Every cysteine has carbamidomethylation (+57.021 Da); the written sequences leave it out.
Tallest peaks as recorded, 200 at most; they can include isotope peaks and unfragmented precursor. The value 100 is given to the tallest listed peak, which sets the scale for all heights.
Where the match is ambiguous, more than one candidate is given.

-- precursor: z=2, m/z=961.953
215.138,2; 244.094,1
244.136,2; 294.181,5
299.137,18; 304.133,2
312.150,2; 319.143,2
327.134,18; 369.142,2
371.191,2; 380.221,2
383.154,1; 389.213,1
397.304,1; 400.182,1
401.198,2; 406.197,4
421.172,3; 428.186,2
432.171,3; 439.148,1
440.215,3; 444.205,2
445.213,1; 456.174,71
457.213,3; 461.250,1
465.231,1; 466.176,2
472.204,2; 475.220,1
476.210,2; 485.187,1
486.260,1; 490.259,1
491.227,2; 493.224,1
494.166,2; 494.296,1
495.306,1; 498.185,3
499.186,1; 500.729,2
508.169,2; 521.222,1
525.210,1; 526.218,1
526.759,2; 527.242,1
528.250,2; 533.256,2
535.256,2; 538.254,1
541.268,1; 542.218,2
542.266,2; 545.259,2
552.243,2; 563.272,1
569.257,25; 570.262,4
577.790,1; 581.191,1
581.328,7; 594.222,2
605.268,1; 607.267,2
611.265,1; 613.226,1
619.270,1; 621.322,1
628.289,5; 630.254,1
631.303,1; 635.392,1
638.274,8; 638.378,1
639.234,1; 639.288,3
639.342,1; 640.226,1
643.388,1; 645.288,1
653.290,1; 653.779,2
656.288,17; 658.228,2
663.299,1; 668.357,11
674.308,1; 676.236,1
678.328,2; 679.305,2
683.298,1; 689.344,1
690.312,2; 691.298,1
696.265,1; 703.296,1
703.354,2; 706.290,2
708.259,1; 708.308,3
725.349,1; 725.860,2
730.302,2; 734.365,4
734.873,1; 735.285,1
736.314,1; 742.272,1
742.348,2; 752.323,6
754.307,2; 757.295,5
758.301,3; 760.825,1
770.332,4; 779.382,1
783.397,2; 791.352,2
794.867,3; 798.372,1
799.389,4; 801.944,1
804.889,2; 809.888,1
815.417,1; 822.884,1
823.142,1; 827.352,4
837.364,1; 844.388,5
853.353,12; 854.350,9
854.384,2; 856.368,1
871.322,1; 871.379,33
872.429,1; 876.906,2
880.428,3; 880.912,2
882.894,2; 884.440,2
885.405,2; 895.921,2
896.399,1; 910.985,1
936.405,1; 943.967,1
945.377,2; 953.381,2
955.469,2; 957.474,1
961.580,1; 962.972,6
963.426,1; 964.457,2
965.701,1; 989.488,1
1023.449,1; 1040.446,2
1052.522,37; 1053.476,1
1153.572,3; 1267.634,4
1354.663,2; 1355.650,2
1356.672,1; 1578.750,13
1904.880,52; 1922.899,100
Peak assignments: 294.181 (y2 +FK); 494.296 (y4 +SL); 581.328 (y5 +S); 668.357 (y6 +S); 783.397 (y7 +D); 884.440 (y8 +T); 955.469 (y9 +A); 1052.522 (y10 +P); 526.759 (y10++); 1153.572 (y11 +T); 1267.634 (y12 +N); 1354.663 (y13 +S); 734.365 (y14++ +L); 880.428 (y16++ +YE); 327.134 (b2 +YY); 456.174 (b3 +E); 569.257 (b4 +L); 656.288 (b5 +S); 770.332 (b6 +N); 871.379 (b7 +T); 725.349 (y14-H2O++); 725.860 (y14-NH3++); 1578.750 (y15-H2O); 638.274 (b5-H2O); 752.323 (b6-H2O); 853.353 (b7-H2O); 299.137 (a2); 428.186 (a3); 1922.899 (parent); 371.191 (int. TPAT); 400.182 (int. SNTP); 406.197 (int. YEL); 444.205 (int. ELSN); 472.204 (int. PATDS); 493.224 (int. YELS); 570.262 (b4 isotope); 734.873 (y14++ isotope); 854.350 (b7-H2O isotope)
Likeliest peptide: YYELSNTPATDSSSLFK
Match probability: 99%
Close rivals: none found
Monoisotopic mass: 1921.8945 Da
Explained intensity: 62%
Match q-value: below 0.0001
Neutral mass: 1921.891 Da
Order not shown by the fragments: S14-L15, F16-K17

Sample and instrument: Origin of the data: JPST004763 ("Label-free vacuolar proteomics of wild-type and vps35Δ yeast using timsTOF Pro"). In terms of species, the sample is from Saccharomyces cerevisiae. Vacuoles were isolated from wild-type and vps35 deletion Saccharomyces cerevisiae grown to stationary phase and analysed by label-free proteomics. The aim was to identify retromer cargoes that accumulate in vacuoles when the retromer subunit Vps35 is missing. Sample conditions: strain: BY4741; material: isolated vacuoles; genotype: vps35 deletion; time: stationary phase. Protease: trypsin. Tandem mass spectra were obtained on timsTOF Pro.